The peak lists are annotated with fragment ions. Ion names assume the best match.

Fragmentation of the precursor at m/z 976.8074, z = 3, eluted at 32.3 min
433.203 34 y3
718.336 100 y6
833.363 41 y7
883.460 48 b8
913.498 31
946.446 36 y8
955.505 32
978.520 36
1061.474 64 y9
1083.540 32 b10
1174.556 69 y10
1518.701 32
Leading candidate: GVVNREDLAEQSIDDLLDIDGIDEER - highly likely, 90%
Modified residues: none; Calculated mass: 2927.3996 Da; Intensity explained: 76%; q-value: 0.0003; Measured neutral mass: 2927.400 Da; Order not fixed by the main ion series: G1-L8, A9-E10, Q11-L16, G21-D23, E24-R26

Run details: The digestion used trypsin. Spectrometer: Orbitrap Astral.